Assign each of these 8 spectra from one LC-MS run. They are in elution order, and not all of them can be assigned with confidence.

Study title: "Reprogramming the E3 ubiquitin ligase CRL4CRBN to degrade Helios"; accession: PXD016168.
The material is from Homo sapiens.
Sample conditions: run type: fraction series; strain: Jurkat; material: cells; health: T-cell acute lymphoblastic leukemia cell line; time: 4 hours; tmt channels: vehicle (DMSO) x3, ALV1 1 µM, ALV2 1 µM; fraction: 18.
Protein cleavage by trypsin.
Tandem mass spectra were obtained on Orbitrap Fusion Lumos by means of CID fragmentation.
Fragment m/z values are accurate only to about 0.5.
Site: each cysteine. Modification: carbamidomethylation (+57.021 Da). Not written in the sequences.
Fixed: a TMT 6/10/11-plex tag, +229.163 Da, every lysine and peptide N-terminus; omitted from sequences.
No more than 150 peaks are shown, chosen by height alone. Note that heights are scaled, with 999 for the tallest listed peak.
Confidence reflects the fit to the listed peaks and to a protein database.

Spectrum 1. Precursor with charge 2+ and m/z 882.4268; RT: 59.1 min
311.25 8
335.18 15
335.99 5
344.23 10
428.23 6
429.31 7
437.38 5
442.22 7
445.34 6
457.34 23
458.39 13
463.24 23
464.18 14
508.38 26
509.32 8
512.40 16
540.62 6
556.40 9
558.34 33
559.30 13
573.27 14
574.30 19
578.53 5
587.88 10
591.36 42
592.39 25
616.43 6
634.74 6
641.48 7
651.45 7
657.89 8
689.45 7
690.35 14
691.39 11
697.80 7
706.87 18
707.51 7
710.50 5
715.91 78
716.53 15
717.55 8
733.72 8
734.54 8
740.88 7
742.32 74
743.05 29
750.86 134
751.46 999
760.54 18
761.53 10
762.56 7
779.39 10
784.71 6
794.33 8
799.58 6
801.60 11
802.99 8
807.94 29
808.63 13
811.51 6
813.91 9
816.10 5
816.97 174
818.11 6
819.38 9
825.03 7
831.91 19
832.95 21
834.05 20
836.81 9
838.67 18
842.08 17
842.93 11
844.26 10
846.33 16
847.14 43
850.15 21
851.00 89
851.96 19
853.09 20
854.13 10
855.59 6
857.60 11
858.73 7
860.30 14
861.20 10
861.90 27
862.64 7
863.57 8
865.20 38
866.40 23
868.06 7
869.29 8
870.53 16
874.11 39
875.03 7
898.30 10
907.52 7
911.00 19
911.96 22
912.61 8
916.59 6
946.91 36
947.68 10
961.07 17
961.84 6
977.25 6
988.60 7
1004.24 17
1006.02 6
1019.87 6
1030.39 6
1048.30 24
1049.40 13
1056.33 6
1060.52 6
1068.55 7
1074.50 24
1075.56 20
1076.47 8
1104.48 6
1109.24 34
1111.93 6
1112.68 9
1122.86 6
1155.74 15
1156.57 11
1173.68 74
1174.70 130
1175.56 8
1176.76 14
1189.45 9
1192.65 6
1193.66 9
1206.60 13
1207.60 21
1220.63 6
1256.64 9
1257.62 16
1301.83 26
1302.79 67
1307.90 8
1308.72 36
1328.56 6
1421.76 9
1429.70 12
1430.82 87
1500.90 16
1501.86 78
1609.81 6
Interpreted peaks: y4 = 463.24, y5 = 591.36, b2 = 457.34, b3 = 558.34, b8 = 1074.50, b9 = 1173.68, b10 = 1301.83, b3 iso1 = 559.30, b8 iso1 = 1075.56
Top candidate: NITGTDDQVQQAMN
Chance of being right: 0.90
Not ruled out: none found
Modifications: only the fixed ones | Backbone bonds with an ion: 5 of 13 | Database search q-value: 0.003 | Species: Homo sapiens | Measured neutral mass: 1762.839 Da | Termini: one end was not made by the enzyme

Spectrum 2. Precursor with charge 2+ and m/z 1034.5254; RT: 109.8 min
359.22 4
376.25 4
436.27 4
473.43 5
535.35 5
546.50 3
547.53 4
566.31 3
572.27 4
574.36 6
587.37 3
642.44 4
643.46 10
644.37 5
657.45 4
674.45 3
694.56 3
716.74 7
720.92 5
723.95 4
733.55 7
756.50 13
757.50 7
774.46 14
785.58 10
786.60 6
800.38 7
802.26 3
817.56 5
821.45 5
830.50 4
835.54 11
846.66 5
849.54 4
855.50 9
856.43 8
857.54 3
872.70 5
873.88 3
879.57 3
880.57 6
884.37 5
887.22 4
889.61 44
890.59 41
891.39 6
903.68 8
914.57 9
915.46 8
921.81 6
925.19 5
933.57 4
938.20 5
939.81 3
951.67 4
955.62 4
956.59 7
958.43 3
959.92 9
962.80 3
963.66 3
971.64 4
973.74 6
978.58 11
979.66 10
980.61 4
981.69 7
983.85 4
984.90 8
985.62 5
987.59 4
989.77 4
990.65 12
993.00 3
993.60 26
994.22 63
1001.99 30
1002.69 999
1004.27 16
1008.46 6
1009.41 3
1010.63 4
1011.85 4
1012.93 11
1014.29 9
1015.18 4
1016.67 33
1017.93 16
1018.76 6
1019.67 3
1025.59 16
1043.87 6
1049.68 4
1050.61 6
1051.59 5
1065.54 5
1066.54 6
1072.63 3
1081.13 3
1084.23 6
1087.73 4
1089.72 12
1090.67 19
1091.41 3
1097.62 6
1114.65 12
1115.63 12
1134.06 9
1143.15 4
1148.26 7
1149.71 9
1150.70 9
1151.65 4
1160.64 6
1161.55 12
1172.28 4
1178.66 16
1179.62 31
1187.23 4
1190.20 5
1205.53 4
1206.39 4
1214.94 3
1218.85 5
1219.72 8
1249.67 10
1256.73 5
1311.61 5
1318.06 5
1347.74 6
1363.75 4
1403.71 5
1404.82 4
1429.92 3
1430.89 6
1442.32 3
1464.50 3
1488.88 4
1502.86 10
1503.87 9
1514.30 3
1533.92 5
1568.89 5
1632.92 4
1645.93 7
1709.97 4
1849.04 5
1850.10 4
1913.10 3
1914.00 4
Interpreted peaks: y8 = 889.61, y9 = 1002.69
Top candidate: ENTM[+15.9949]QESLPSGIVNFR selected as M+1
Chance of being right: 0.40
Not ruled out: none found
Measured neutral mass: 2067.036 Da (M+1 peak)

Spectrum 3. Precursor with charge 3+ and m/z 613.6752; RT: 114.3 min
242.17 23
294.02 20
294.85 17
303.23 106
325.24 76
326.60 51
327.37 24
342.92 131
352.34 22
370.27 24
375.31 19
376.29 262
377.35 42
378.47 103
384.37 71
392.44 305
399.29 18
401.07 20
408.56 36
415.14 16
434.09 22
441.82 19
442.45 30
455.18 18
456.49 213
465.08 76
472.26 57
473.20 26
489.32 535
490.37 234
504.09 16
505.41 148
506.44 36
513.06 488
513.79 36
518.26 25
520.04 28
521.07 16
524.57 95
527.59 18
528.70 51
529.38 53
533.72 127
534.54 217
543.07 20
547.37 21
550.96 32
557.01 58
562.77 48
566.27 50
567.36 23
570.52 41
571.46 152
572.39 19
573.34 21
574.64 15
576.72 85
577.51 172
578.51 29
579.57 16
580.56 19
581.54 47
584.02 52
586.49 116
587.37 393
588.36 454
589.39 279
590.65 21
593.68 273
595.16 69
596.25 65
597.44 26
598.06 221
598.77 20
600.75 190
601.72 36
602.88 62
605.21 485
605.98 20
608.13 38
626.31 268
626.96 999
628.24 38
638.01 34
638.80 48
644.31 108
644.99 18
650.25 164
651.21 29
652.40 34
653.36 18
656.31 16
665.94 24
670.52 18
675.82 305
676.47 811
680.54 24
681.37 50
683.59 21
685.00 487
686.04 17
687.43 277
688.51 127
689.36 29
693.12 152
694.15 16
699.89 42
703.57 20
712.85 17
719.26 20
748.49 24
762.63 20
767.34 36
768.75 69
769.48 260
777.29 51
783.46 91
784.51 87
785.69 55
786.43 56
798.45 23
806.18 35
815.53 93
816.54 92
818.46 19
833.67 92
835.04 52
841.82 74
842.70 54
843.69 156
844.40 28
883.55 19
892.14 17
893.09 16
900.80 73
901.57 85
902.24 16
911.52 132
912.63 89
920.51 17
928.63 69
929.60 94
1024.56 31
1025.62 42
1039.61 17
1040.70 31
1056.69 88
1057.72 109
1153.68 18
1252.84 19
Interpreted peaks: y2 = 303.23, y3 = 489.32, y4 = 588.36, y5 = 687.43, y6 = 815.53, y7 = 928.63, y8 = 1056.69, y10(2+) = 626.96, b4 = 587.37, b5(2+) = 342.92, b6 = 783.46, b6(2+) = 392.44, b7 = 911.52, b7(2+) = 456.49, b8 = 1024.56, b8(2+) = 513.06, b9(2+) = 576.72, b10(2+) = 626.31, b11(2+) = 675.82, y3 iso1 = 490.37, y5 iso1 = 688.51, b7 iso1 = 912.63
Top candidate: GN[+0.9840]GQPVQLQVVWQR
Chance of being right: 0.90
Not ruled out: GNGQ[+0.9840]PVQLQVVWQR, 0.10
Positional isomers that this scan does not fully resolve.
Modifications: deamidation on N2 | Backbone bonds with an ion: 9 of 13 | Species: Homo sapiens | Measured neutral mass: 1838.004 Da

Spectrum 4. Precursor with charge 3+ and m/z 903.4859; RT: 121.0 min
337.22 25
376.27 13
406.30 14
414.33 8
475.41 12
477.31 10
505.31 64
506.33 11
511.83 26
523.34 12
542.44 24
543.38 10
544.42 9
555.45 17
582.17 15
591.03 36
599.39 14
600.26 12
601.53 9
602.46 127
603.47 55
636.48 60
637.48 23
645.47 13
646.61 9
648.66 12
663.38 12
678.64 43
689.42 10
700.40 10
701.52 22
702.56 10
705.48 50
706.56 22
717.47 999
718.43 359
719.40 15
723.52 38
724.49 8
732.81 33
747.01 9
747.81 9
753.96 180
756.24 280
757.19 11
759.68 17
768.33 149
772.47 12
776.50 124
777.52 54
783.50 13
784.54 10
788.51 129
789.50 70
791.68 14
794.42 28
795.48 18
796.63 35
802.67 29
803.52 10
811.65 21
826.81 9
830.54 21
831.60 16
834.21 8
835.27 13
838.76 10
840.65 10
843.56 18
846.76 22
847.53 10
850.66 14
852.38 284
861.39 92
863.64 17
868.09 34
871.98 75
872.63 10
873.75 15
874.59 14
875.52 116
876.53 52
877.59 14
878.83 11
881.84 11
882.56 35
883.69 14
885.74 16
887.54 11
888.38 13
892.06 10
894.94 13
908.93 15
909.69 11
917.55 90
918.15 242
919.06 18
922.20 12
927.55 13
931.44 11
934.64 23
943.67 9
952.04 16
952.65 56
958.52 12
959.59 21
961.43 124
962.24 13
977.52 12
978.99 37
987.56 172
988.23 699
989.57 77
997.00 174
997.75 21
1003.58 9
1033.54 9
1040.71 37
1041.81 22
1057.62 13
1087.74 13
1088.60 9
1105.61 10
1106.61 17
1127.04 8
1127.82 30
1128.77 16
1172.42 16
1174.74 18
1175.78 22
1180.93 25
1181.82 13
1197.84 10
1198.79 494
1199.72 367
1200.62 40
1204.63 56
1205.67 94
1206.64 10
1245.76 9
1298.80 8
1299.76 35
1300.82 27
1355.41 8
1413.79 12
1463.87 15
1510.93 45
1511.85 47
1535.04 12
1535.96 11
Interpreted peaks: y7 = 717.47, y8 = 788.51, y9 = 875.52, y16 = 1510.93, y16(2+) = 756.24, y26(2+) = 1204.63, b3 = 542.44, b9 = 1040.71, b10 = 1127.82, b11 = 1198.79, b15(2+) = 768.33, b16(2+) = 811.65, b17(2+) = 861.39, b18(2+) = 917.55, b19(2+) = 961.43, b20(2+) = 997.00, y5-H2O = 505.31, y6-H2O = 602.46, y14-NH3 = 1299.76, y19-H2O(2+) = 882.56, b14-H2O(2+) = 723.52, b16-H2O(2+) = 802.67, b17-H2O(2+) = 852.38, b20-H2O(2+) = 987.56, y5-H2O iso1 = 506.33, b3 iso1 = 543.38, y6-H2O iso1 = 603.47, y7 iso1 = 718.43, y8 iso1 = 789.50, y9 iso1 = 876.53, b9 iso1 = 1041.81, b10 iso1 = 1128.77, b11 iso1 = 1199.72, y14-NH3 iso1 = 1300.82, y16 iso1 = 1511.85
Top candidate: ALQGPSGSLSAPPAASVISAPPSSSSR
Chance of being right: 0.99
Not ruled out: none found
Modifications: only the fixed ones | Backbone bonds with an ion: 11 of 26 | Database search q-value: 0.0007 | Species: Homo sapiens | Measured neutral mass: 2707.436 Da | Termini: one end was not made by the enzyme

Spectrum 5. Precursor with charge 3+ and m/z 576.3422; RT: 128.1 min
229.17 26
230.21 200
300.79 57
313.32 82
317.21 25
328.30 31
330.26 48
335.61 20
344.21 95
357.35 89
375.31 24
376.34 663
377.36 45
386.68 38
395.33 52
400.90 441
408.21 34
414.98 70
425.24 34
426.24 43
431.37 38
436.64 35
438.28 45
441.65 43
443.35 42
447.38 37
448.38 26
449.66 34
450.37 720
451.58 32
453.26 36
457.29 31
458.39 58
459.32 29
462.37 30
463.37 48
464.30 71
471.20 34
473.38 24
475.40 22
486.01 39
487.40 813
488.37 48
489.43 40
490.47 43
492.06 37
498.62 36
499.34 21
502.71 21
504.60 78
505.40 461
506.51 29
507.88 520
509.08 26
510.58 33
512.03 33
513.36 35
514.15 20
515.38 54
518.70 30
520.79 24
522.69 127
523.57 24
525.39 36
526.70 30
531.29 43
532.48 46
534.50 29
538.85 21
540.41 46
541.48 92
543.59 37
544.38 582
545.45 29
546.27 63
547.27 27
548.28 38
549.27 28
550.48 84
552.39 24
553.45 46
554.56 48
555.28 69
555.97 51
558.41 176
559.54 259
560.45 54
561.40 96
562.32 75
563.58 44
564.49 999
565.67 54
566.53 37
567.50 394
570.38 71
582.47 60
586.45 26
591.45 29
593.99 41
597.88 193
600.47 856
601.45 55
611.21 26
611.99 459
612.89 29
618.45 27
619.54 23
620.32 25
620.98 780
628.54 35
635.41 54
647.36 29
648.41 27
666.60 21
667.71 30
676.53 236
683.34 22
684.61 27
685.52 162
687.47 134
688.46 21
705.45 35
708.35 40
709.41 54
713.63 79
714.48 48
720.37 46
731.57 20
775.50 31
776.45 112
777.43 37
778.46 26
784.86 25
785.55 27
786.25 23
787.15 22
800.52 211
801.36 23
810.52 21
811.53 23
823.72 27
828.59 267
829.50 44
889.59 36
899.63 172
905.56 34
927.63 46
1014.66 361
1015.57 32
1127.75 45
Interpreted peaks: y1 = 376.34, y2 = 487.40, y3 = 600.47, y4 = 713.63, y4(2+) = 357.35, y5 = 828.59, y6 = 927.63, b1 = 317.21, b2 = 431.37, b4 = 687.47, b5 = 800.52, b5(2+) = 400.90, b6 = 899.63, b6(2+) = 450.37, b7 = 1014.66, b7(2+) = 507.88, b8 = 1127.75, b8(2+) = 564.49, b9(2+) = 620.98, b10(2+) = 676.53, b9-H2O(2+) = 611.99, y1 iso1 = 377.36, y2 iso1 = 488.37, y3 iso1 = 601.45, b4 iso1 = 688.46, y4 iso1 = 714.48, b5 iso1 = 801.36, y5 iso1 = 829.50, b7 iso1 = 1015.57
Top candidate: SNQQLVDIIE[-18.0106]K
Chance of being right: 0.70
Not ruled out: none found
Measured neutral mass: 1726.005 Da

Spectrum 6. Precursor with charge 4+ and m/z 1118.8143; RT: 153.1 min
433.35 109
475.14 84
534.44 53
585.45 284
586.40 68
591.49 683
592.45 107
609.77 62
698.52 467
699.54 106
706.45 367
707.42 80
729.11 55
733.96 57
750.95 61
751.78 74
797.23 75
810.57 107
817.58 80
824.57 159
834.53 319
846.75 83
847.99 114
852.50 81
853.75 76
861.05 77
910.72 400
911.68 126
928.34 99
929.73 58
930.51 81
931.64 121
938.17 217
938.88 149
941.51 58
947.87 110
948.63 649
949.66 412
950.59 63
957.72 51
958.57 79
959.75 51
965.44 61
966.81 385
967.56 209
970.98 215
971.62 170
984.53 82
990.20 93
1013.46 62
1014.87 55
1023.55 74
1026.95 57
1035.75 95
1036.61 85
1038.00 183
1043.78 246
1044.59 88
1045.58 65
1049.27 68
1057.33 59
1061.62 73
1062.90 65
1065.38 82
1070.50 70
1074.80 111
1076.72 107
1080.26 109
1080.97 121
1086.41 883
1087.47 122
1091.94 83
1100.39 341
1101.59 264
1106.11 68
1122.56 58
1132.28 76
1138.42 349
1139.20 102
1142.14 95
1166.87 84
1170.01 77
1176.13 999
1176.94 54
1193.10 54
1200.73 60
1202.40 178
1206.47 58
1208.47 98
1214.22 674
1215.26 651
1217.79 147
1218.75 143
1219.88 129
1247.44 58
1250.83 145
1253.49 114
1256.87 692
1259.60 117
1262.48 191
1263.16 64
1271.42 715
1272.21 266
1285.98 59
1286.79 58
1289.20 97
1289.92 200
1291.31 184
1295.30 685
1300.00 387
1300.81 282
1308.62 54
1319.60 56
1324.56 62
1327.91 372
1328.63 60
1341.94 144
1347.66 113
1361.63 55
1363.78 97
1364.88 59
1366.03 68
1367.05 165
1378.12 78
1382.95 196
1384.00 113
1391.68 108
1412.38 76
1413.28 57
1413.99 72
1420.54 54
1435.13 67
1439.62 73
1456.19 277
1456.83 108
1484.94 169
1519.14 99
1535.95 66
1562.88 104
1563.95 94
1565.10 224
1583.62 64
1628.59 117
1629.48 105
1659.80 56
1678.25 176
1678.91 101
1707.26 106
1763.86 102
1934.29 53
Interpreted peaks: y2 = 433.35, y3 = 534.44, y4 = 591.49, y5 = 706.45, y6 = 834.53, y7 = 948.63, y8 = 1061.62, y13 = 1562.88, y17(2+) = 938.17, y21(2+) = 1138.42, y22(2+) = 1202.40, b3 = 585.45, b4 = 698.52, b11 = 1363.78, b12(2+) = 750.95, b15(2+) = 910.72, b17(2+) = 1035.75, b21(2+) = 1271.42, b22(2+) = 1300.00, b24(2+) = 1391.68, b27(3+) = 990.20, b29(2+) = 1628.59, y7-H2O = 930.51, y10-NH3 = 1200.73, b7-H2O = 931.64, b24-H2O(2+) = 1382.95, b13(2+) or a6 = 824.57, y18(2+) or b16(2+) = 966.81, y10 or b10-H2O = 1217.79, b3 iso1 = 586.40, y4 iso1 = 592.45, b4 iso1 = 699.54, y5 iso1 = 707.42, b11 iso1 = 1364.88, y13 iso1 = 1563.95
Top candidate: ILEIPGPGDNQHFGDLHQTELGPSGAGCQVGINQN[+0.9840]GTGK
Chance of being right: 0.98
Not ruled out: none found
Modifications: deamidation on N35 | Backbone bonds with an ion: 20 of 38 | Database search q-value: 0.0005 | Species: Homo sapiens | Measured neutral mass: 4471.228 Da

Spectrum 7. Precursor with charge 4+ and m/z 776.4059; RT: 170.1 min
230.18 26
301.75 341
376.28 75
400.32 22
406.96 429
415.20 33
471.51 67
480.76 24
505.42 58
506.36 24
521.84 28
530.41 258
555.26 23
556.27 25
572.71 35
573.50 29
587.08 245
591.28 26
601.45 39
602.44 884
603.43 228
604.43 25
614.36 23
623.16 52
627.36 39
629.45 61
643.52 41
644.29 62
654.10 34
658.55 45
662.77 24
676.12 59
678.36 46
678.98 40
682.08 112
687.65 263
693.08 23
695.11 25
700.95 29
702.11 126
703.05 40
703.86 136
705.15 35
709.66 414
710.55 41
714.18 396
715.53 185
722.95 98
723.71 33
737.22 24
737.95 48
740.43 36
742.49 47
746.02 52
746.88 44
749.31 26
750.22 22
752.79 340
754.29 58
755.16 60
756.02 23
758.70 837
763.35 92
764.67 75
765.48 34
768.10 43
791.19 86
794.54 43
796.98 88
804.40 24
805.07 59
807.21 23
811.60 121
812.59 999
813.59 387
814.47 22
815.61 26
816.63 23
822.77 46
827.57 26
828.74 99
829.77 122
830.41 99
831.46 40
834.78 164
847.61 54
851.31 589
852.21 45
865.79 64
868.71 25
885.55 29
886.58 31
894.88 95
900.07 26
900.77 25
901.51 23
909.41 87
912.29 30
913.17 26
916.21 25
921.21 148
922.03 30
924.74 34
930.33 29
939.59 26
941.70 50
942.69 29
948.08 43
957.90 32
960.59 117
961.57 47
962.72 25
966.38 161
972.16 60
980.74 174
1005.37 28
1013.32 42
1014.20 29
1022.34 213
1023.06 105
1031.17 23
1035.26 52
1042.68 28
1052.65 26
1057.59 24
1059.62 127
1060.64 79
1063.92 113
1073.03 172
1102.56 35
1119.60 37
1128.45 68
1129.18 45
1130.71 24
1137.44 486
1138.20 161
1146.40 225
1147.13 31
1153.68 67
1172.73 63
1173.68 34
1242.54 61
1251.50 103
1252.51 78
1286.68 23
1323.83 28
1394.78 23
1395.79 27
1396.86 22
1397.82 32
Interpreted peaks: y1 = 376.28, y2 = 505.42, y3 = 602.44, y3(2+) = 301.75, y4 = 715.53, y5 = 812.59, y5(2+) = 406.96, y6 = 941.70, y7 = 1042.68, y11(2+) = 702.11, y14(2+) = 830.41, y16(2+) = 909.41, y17(2+) = 966.38, b5 = 627.36, b8 = 960.59, b9 = 1059.62, b9(2+) = 530.41, b10 = 1172.73, b10(2+) = 587.08, b11 = 1286.68, b12(2+) = 687.65, b13(2+) = 722.95, b14(2+) = 758.70, b16(2+) = 851.31, b17(2+) = 894.88, b19(2+) = 980.74, b22(2+) = 1146.40, b24(2+) = 1251.50, b13-H2O(2+) = 714.18, b18-H2O(2+) = 921.21, b20-H2O(2+) or y18(2+) = 1022.34, y2 iso1 = 506.36, y3 iso1 = 603.43, y5 iso1 = 813.59, y6 iso1 = 942.69, b8 iso1 = 961.57, b9 iso1 = 1060.64, b10 iso1 = 1173.68
Top candidate: PAGGDFGEVLNSAANASATTTEPLPEK
Chance of being right: 0.99
Not ruled out: none found
Modifications: only the fixed ones | Backbone bonds with an ion: 18 of 26 | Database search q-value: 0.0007 | Species: Homo sapiens | Measured neutral mass: 3101.594 Da

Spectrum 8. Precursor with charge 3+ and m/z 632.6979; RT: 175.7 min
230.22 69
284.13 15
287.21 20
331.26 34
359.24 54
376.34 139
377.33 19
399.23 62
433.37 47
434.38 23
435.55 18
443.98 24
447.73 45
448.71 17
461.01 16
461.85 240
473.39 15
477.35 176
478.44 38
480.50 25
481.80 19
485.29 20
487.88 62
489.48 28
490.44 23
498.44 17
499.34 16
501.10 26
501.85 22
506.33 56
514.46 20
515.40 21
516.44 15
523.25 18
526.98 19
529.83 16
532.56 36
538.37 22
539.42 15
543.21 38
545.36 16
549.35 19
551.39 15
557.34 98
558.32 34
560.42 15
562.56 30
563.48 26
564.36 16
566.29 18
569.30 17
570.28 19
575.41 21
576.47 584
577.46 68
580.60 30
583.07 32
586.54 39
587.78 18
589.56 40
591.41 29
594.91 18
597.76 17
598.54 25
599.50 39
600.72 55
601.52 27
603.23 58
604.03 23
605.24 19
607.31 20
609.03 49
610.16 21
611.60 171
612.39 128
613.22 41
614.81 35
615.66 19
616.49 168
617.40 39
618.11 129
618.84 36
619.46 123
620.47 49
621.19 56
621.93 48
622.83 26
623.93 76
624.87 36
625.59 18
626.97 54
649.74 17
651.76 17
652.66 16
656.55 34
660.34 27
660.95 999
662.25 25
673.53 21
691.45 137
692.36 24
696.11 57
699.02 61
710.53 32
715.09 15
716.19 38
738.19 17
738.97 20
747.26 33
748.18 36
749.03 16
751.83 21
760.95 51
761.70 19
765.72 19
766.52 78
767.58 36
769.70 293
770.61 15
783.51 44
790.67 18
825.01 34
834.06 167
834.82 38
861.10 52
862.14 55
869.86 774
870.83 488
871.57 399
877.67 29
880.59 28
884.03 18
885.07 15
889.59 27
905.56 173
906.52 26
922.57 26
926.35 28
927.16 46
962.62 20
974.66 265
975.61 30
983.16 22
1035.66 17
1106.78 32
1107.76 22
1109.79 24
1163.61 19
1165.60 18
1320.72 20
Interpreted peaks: y1 = 376.34, y2 = 477.35, y3 = 576.47, y4 = 691.45, y5 = 877.67, y6 = 974.66, y6(2+) = 487.88, y10(2+) = 769.70, b1 = 359.24, b2 = 506.33, b3 = 619.46, b4 = 766.52, b5 = 922.57, b5(2+) = 461.85, b8 = 1320.72, b8(2+) = 660.95, y4-H2O = 673.53, b5-NH3 = 905.56, a1 = 331.26, a3 = 591.41, y1 iso1 = 377.33, y3 iso1 = 577.46, b3 iso1 = 620.47, y4 iso1 = 692.36, b4 iso1 = 767.58, b5-NH3 iso1 = 906.52, y6 iso1 = 975.61
Top candidate: Q[+0.9840]FLFRPWDVTK
Chance of being right: 0.99
Not ruled out: none found
Modifications: deamidation on Q1 | Backbone bonds with an ion: 10 of 10 | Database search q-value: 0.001 | Species: Homo sapiens | Measured neutral mass: 1895.072 Da